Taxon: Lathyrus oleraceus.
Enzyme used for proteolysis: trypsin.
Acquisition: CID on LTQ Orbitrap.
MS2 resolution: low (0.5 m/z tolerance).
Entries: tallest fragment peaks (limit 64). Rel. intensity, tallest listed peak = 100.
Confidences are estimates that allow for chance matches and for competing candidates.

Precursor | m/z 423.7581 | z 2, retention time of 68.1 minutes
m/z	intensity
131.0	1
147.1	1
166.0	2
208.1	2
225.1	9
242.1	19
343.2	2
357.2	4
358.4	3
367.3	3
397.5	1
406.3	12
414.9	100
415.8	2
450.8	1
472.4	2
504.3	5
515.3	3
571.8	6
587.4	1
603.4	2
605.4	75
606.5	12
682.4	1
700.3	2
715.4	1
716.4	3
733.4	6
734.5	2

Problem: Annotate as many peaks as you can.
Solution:
* 147.1 = y1 +K
* 357.2 = y3 +PI
* 504.3 = y4 +F
* 605.4 = y5 +T
* 733.4 = y6 +Q
* 367.3 = y6 2+
* 242.1 = b2 +IQ
* 343.2 = b3 +T
* 700.3 = b6 +FPI
* 715.4 = y6-H2O
* 716.4 = y6-NH3
* 225.1 = b2-NH3
* 682.4 = b6-H2O
* 414.9 = p-H2O 2+
* 606.5 = y5 iso1
* 734.5 = y6 iso1

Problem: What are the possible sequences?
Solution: IQTFPIK (almost certain)

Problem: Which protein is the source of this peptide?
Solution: Lipoxygenase (loxN3, B7Z177, Pisum sativum), residues 388 to 394 (other genes whose proteins hold it: 1).